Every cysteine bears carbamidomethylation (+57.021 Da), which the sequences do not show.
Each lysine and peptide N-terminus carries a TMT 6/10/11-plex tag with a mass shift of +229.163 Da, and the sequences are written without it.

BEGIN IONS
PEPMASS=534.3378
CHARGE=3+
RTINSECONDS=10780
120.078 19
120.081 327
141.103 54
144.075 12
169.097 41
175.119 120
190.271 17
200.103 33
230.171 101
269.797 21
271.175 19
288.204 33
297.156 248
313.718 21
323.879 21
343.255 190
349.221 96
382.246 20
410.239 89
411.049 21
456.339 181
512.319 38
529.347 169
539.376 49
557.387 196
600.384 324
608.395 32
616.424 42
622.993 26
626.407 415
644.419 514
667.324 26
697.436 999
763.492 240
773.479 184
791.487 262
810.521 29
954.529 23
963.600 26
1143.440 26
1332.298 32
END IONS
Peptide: LLTSFLPAQLLR, 99%
Elemental formula: C73[13C]4H130N17[15N]O18; Precursor mass error: +0.0 ppm; Intensity explained: 94%; Source protein: Amino acid transporter heavy chain SLC3A2 (SLC3A2, P08195); Position in protein: 440-451; Organism: Homo sapiens; Measured neutral mass: 1599.992 Da; Order not shown by the fragments: Q9-L10
Peaks accounted for: 120.081 = immonium F; 141.103 = internal PA-CO; 169.097 = internal PA; 175.119 = y1; 200.103 = internal AQ; 230.171 = cleaved tag; 271.175 = y2-NH3; 288.204 = y2; 297.156 = internal PAQ; 343.255 = b1; 349.221 = y6^2; 410.239 = internal LPAQ; 456.339 = b2; 512.319 = y4-NH3; 529.347 = y4; 539.376 = b3-H2O; 557.387 = b3; 600.384 = y5; 616.424 = a4; 626.407 = b4-H2O; 644.419 = b4; 697.436 = y6; 763.492 = a5; 773.479 = b5-H2O; 791.487 = b5; 810.521 = y7

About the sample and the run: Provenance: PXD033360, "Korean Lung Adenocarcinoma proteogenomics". The sample was obtained from Homo sapiens. Recorded for this sample: material: lung tissue; clinical group: never-smoker lung adenocarcinoma without EGFR or ALK alteration; extract: tryptic peptides, high-pH reversed-phase fraction, global proteome; fraction: 15. Digestion: trypsin. Which instrument and fragmentation? Q Exactive and HCD.